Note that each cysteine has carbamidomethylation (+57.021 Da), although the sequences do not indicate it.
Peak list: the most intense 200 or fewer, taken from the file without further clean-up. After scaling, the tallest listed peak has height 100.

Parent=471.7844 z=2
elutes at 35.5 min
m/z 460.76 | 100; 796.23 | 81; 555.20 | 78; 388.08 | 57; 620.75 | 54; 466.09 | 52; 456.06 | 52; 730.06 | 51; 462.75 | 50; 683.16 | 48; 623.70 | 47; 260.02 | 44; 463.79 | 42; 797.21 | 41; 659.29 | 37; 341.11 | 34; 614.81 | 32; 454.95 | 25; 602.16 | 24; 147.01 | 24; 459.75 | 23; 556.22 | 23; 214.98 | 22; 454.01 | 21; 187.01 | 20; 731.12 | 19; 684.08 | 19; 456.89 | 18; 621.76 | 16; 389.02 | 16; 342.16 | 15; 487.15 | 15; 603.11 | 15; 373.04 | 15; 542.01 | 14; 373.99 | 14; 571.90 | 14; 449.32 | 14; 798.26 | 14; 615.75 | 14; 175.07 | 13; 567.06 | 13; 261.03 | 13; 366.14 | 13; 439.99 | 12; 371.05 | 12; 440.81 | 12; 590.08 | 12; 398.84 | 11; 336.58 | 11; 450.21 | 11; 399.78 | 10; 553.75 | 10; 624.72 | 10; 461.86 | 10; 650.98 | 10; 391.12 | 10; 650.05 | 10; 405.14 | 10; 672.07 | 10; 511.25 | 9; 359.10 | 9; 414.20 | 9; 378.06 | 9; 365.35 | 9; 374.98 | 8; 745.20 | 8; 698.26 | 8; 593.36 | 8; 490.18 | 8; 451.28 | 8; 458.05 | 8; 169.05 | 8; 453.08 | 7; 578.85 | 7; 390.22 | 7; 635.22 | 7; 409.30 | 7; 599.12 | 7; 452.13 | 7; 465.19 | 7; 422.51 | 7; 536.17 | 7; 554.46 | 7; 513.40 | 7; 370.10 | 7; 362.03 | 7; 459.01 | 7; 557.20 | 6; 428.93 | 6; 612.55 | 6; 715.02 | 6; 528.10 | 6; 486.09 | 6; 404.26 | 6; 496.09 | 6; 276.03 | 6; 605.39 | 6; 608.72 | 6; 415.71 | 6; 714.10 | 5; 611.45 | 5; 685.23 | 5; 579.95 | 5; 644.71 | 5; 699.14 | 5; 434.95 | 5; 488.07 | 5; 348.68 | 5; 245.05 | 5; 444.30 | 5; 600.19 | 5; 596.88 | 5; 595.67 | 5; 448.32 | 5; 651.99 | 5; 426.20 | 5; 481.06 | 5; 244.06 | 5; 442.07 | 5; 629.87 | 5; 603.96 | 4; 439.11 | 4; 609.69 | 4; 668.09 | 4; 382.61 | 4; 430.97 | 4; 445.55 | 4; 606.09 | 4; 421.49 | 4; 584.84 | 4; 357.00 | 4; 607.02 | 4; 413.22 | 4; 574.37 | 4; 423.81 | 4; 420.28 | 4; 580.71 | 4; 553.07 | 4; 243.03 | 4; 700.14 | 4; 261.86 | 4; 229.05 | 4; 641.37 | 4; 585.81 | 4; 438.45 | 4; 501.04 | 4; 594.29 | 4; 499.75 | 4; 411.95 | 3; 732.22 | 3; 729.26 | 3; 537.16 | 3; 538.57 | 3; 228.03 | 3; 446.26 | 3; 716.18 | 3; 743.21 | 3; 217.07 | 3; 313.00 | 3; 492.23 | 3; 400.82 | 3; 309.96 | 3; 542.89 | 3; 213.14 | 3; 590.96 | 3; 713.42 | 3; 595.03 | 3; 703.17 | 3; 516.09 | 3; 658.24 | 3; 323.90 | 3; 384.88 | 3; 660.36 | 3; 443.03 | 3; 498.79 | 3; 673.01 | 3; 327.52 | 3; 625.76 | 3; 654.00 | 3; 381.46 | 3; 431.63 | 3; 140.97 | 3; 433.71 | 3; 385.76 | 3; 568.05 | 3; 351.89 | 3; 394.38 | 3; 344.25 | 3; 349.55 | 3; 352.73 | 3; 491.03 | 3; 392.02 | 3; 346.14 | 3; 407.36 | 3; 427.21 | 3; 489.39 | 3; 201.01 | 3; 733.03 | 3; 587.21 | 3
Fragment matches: 796.23 (b7), 555.20 (b5), 388.08 (y3), 456.06 (b4), 462.75 (parent-H2O^2), 683.16 (b6), 260.02 (y2), 797.21 (b7 M+1), 341.11 (b3), 602.16 (y5), 147.01 (y1), 556.22 (b5 M+1), 684.08 (b6 M+1), 456.89 (b4 M+1), 389.02 (y3 M+1), 487.15 (y4), 371.05 (y3-NH3), 698.26 (y6-NH3), 488.07 (y4 M+1), 228.03 (b2)
Sequence: KVIDVQIQ, 0.95
Chemical formula: C42H75N11O13 | Theoretical neutral mass: 941.5546 Da | Mass error: -0.4 ppm | Matched intensity: 30% | Backbone bonds with an ion: 6 of 7 | Neutral mass: 941.554 Da

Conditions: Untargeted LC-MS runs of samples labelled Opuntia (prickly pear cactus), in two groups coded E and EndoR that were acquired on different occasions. Proteolysis was carried out with trypsin. Fragmented by CID. Fragment m/z values are accurate only to about 0.5.